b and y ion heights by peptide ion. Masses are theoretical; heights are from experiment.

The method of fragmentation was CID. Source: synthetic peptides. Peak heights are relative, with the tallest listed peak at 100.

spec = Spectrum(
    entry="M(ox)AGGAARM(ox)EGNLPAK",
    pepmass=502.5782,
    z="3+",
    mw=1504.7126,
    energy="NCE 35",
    moz=np.array([147.113, 158.105, 218.150, 219.080, 276.101, 300.179, 315.203, 316.153, 333.123, 364.701, 389.670, 404.160, 428.287, 438.218, 454.192, 475.197, 482.702, 516.269, 539.724, 542.330, 551.787, 587.306, 596.266, 599.351, 615.817, 631.298, 644.327, 644.792, 679.846, 680.311, 728.394, 778.333, 875.429, 907.376, 964.398, 1078.440, 1102.567, 1173.604, 1191.525]),
    relInt=np.array([1, 1, 1, 12, 2, 1, 5, 2, 1, 1, 1, 1, 3, 1, 4, 11, 4, 6, 1, 4, 17, 5, 4, 4, 31, 1, 100, 77, 31, 31, 1, 1, 1, 1, 1, 1, 1, 1, 1]),
    assignment=["y1", "y3++", "y2", "b2", "b3", "y6++", "y3", "b7++", "b4", "y7++", "b8++", "b5", "y4", "y8++", "b9++", "b6", "b10++", "y9++", "b11++", "y5", "y10++", "y11++", "b12++", "y6", "y12++", "b7", "y13++", "b13++", "y14++", "b14++", "y7", "b8", "y8", "b9", "b10", "b11", "y10", "y11", "b12"]
)

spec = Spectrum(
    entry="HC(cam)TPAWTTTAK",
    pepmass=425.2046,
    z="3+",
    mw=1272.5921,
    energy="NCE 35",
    moz=np.array([147.113, 160.102, 200.076, 218.150, 248.602, 261.150, 284.121, 298.097, 319.198, 354.190, 377.160, 399.145, 420.245, 427.684, 438.235, 521.293, 528.732, 564.251, 567.234, 707.372, 753.314, 778.409, 854.361]),
    relInt=np.array([4, 1, 1, 1, 28, 3, 15, 1, 1, 24, 29, 13, 4, 1, 1, 15, 2, 100, 20, 8, 4, 1, 1]),
    assignment=["y1", "y3++", "b3++", "y2", "b4++", "y5++", "b5++", "b2", "y3", "y6++", "b6++", "b3", "y4", "b7++", "y8++", "y5", "b9++", "b10++", "b5", "y6", "b6", "y7", "b7"]
)

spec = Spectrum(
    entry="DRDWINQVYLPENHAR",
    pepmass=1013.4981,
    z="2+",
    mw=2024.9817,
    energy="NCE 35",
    moz=np.array([383.215, 387.162, 497.258, 514.251, 573.242, 613.817, 626.300, 652.325, 686.326, 723.353, 727.381, 765.373, 800.369, 820.421, 822.394, 836.437, 877.934, 890.924, 926.442, 928.427, 955.985, 999.501, 1027.496, 1098.569, 1190.559, 1226.628, 1303.643, 1340.671, 1400.696, 1453.755, 1529.738, 1639.834, 1643.781, 1754.861, 1780.840, 1851.877]),
    relInt=np.array([1, 5, 8, 1, 1, 1, 1, 1, 1, 11, 1, 1, 1, 1, 1, 5, 1, 2, 3, 2, 100, 8, 2, 3, 4, 3, 9, 4, 1, 2, 9, 9, 2, 2, 1, 3]),
    assignment=["y3", "b3", "y4", "b8++", "b4", "y10++", "y5", "b10++", "b5", "y6", "y12++", "b12++", "b6", "y13++", "b13++", "y7", "y14++", "b14++", "b15++", "b7", "y15++", "y8", "b8", "y9", "b9", "y10", "b10", "y11", "b11", "y12", "b12", "y13", "b13", "y14", "b14", "b15"]
)

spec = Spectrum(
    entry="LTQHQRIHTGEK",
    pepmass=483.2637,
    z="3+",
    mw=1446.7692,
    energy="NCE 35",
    moz=np.array([147.113, 215.139, 240.632, 333.177, 343.198, 420.738, 434.225, 439.254, 507.783, 553.297, 571.283, 617.326, 651.339, 667.850, 877.500, 968.527]),
    relInt=np.array([5, 14, 3, 19, 4, 4, 6, 32, 7, 31, 17, 100, 80, 49, 14, 3]),
    assignment=["y1", "b2", "b4++", "y3", "b3", "y7++", "y4", "b7++", "b8++", "y9++", "y5", "y10++", "b11++", "y11++", "b7", "y8"]
)

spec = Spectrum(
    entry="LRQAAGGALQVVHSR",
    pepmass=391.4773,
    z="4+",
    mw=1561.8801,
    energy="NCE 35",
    moz=np.array([131.579, 166.764, 175.119, 199.629, 200.109, 235.148, 262.151, 270.666, 280.168, 299.177, 303.847, 322.854, 327.688, 341.861, 363.206, 365.540, 398.251, 399.210, 419.748, 434.586, 455.267, 469.288, 483.778, 483.939, 498.278, 512.288, 533.312, 540.325, 547.807, 583.325, 597.347, 647.355, 651.375, 654.368, 725.405]),
    relInt=np.array([1, 1, 2, 1, 1, 6, 15, 22, 5, 7, 7, 13, 3, 42, 16, 9, 3, 3, 25, 1, 18, 9, 20, 20, 4, 100, 1, 15, 13, 1, 6, 1, 1, 2, 2]),
    assignment=["y2++", "y4+++", "y1", "b3++", "y3++", "b4++", "y2", "b5++", "y7+++", "y5++", "y8+++", "y9+++", "b7++", "y10+++", "y6++", "y11+++", "b3", "y3", "y7++", "b13+++", "y8++", "b4", "y9++", "y14+++", "y4", "y10++", "b11++", "b5", "y11++", "y12++", "y5", "y13++", "b13++", "b7", "y6"]
)

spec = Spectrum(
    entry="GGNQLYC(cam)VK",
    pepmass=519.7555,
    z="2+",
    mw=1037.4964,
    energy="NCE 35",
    moz=np.array([147.113, 229.093, 246.181, 285.141, 341.683, 357.152, 405.713, 406.212, 462.734, 470.236, 491.245, 569.275, 633.299, 682.359, 793.330, 810.418, 892.398, 924.461]),
    relInt=np.array([1, 6, 9, 1, 1, 14, 1, 49, 21, 30, 2, 100, 15, 49, 6, 12, 17, 1]),
    assignment=["y1", "b3", "y2", "y4++", "y5++", "b4", "y6++", "y3", "y7++", "b5", "y8++", "y4", "b6", "y5", "b7", "y6", "b8", "y7"]
)

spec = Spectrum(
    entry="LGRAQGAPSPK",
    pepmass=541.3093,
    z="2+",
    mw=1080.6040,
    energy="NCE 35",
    moz=np.array([171.113, 244.166, 250.147, 263.658, 327.214, 331.198, 376.214, 378.206, 398.251, 419.730, 428.250, 456.257, 468.257, 484.767, 499.287, 526.310, 556.309, 583.331, 654.368, 684.367, 751.421, 755.405, 838.453, 911.506, 935.506, 968.527]),
    relInt=np.array([1, 52, 1, 1, 7, 7, 2, 1, 4, 3, 24, 2, 3, 4, 8, 37, 9, 8, 92, 5, 7, 11, 100, 1, 3, 1]),
    assignment=["b2", "y2", "y5++", "b5++", "b3", "y3", "b8++", "y8++", "b4", "b9++", "y4", "y9++", "b10++", "y10++", "y5", "b5", "y6", "b6", "b7", "y7", "b8", "y8", "b9", "y9", "b10", "y10"]
)

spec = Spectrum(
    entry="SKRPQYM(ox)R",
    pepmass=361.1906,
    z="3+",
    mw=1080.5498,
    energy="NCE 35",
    moz=np.array([161.581, 175.119, 186.621, 216.134, 235.148, 243.112, 299.177, 307.142, 322.154, 355.668, 372.235, 433.719, 454.226, 469.288, 485.218, 497.766, 597.347, 613.276, 710.329, 760.410]),
    relInt=np.array([1, 12, 3, 3, 1, 2, 3, 3, 8, 100, 4, 33, 10, 15, 7, 7, 1, 1, 1, 1]),
    assignment=["y2++", "y1", "b3++", "b2", "b4++", "y3++", "b5++", "y4++", "y2", "y5++", "b3", "y6++", "b7++", "b4", "y3", "y7++", "b5", "y4", "y5", "b6"]
)

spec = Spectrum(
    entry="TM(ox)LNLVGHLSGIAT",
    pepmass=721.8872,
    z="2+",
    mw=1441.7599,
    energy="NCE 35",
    moz=np.array([249.090, 304.187, 361.208, 362.174, 378.206, 448.240, 476.217, 484.282, 498.271, 541.787, 570.298, 589.301, 626.840, 662.358, 671.363, 688.370, 698.383, 745.391, 755.405, 854.473, 882.450, 967.557, 995.534, 1081.600, 1082.566, 1139.588, 1194.684, 1252.672, 1323.709, 1341.719]),
    relInt=np.array([1, 1, 1, 1, 1, 1, 2, 1, 1, 2, 21, 4, 100, 36, 3, 6, 2, 1, 9, 5, 2, 2, 6, 2, 10, 10, 3, 19, 1, 1]),
    assignment=["b2", "y3", "y4", "b3", "y8++", "y5", "b4", "y10++", "b9++", "b10++", "b11++", "b5", "b12++", "b13++", "y13++", "b6", "y7", "b7", "y8", "y9", "b8", "y10", "b9", "y11", "b10", "b11", "y12", "b12", "b13", "y13"]
)

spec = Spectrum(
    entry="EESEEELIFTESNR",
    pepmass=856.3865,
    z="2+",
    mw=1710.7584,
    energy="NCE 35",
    moz=np.array([259.092, 289.162, 346.124, 376.194, 475.167, 490.264, 505.237, 604.210, 606.284, 619.307, 727.344, 733.252, 753.353, 846.336, 866.437, 959.420, 979.521, 1106.489, 1108.563, 1207.536, 1237.606, 1336.579, 1366.649, 1423.611, 1453.681, 1537.654, 1582.723]),
    relInt=np.array([1, 2, 2, 8, 1, 1, 15, 1, 34, 1, 2, 5, 100, 11, 27, 34, 14, 14, 9, 7, 5, 3, 2, 2, 4, 1, 1]),
    assignment=["b2", "y2", "b3", "y3", "b4", "y8++", "y4", "b5", "y5", "y10++", "y12++", "b6", "y6", "b7", "y7", "b8", "y8", "b9", "y9", "b10", "y10", "b11", "y11", "b12", "y12", "b13", "y13"]
)

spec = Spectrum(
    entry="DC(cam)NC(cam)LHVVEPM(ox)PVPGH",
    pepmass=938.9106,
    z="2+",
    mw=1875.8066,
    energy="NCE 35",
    moz=np.array([276.065, 310.151, 390.108, 409.219, 440.205, 506.272, 539.273, 550.138, 564.234, 607.803, 612.760, 653.308, 663.223, 664.345, 686.278, 744.360, 750.360, 784.339, 800.281, 801.382, 861.376, 879.403, 881.397, 899.350]),
    relInt=np.array([1, 89, 2, 2, 1, 20, 1, 7, 2, 3, 3, 7, 6, 1, 25, 7, 100, 17, 41, 22, 53, 33, 70, 96]),
    assignment=["b2", "y3", "b3", "y4", "y8++", "y5", "y10++", "b4", "b9++", "y11++", "b10++", "y6", "b5", "y12++", "b11++", "y13++", "y7", "b13++", "b6", "y14++", "b15++", "y8", "y15++", "b7"]
)